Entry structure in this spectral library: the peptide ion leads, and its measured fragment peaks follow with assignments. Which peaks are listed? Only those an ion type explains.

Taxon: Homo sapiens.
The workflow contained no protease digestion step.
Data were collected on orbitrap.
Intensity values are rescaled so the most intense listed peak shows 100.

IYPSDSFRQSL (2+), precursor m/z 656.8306
112.087 11 R-NH3 immonium
120.081 25 F immonium
132.102 5 y1
136.076 74 Y immonium
157.097 12 int(PS-CO)
185.092 9 int(PS)
201.123 3 y2-H2O
219.134 3 y2
249.160 31 a2
277.155 3 b2
300.119 4 int(PSD)
387.151 13 int(PSDS)
503.294 4 y4
650.364 6 y5
690.320 6 int(PSDSFR)
737.394 40 y6
852.421 31 y7
921.443 5 y8-H2O
939.453 95 y8
949.439 5 b8-NH3
1018.498 5 y9-H2O
1019.487 5 y9-NH3
1036.506 100 y9
How sure: 99%

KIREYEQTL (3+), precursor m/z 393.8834
132.102 88 y1
136.076 100 Y immonium
233.150 10 y2
255.655 13 b4-NH3 2+
337.187 17 b5-NH3 2+
398.287 13 b3
401.217 27 b6-H2O 2+
509.320 12 b4-H2O
510.303 15 b4-NH3
527.330 11 b4
562.299 18 int(IREY)
578.256 15 int(REYE)
662.400 92 a5
673.367 23 b5-NH3
690.395 79 b5
802.413 71 b6-NH3
919.501 10 a7
930.467 27 b7-NH3
947.491 16 b7
How sure: 99%

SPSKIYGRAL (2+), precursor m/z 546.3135
132.102 6 y1
136.076 22 Y immonium
157.097 42 a2
185.092 32 b2
272.125 4 b3
313.187 10 int(PSK)
329.219 4 int(SKI)
410.755 4 y7 2+
416.261 11 y4
495.292 4 b5-H2O
513.302 5 b5
579.325 93 y5
692.409 100 y6
820.504 36 y7
889.525 8 y8-H2O
907.536 83 y8
1004.590 17 y9
How sure: 99%